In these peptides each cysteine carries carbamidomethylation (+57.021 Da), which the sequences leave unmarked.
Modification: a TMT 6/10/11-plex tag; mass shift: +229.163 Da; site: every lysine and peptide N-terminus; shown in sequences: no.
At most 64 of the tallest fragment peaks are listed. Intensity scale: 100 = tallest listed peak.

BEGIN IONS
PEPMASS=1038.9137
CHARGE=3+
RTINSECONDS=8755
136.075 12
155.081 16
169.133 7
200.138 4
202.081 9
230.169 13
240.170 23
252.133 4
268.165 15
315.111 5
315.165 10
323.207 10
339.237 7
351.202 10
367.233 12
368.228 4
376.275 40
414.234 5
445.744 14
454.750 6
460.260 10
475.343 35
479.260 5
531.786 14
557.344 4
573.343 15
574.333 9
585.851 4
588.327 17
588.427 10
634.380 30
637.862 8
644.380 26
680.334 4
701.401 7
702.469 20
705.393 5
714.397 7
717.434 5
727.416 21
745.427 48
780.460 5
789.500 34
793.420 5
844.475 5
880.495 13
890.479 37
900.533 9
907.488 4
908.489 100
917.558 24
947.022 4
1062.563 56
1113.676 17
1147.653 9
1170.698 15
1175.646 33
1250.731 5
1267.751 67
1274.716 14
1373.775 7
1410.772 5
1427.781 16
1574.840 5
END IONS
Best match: TELATYPGIVVSNICPGPVQSNIVK [near certain, 99%]
Elemental formula: C134[13C]8H234N32[15N]2O41S
Mass error: -0.3 ppm
Intensity explained: 84%
Bonds covered: 19 of 24
Species: Felis catus
Measured neutral mass: 3113.719 Da
Order not shown by the fragments: T1-E2, P7-G8, S12-I14, P18-V19
Explained peaks:
- 136.075: Imm-Y
- 155.081: int(PG)
- 202.081: int(SN)
- 230.169: intact tag
- 252.133: int(PGP)
- 268.165: int(PGI)
- 315.111: int(CPG)
- 315.165: int(SNI)
- 351.202: int(PGPV)
- 367.233: int(PGIV)
- 376.275: y1
- 414.234: int(VSNI)
- 460.260: b2
- 475.343: y2
- 479.260: int(PGPVQ)
- 557.344: y8²⁺
- 573.343: b3
- 585.851: y9²⁺
- 588.427: y3
- 634.380: y10²⁺
- 644.380: b4
- 702.469: y4
- 705.393: y11-H2O²⁺
- 714.397: y11²⁺
- 717.434: a5
- 727.416: b5-H2O
- 745.427: b5
- 789.500: y5
- 880.495: a6
- 890.479: b6-H2O
- 900.533: y6-NH3
- 908.489: b6
- 917.558: y6
- 1062.563: b8
- 1113.676: y8
- 1147.653: a9
- 1170.698: y9
- 1175.646: b9
- 1250.731: y10-NH3
- 1267.751: y10
- 1274.716: b10
- 1373.775: b11
- 1427.781: y11

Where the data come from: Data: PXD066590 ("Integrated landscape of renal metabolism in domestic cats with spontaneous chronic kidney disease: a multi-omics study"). The sample originates from Felis catus. Conditions of this sample: material: kidney cortex. Peptides were produced with trypsin as the protease. The experiment used Orbitrap Fusion Lumos as its mass spectrometer.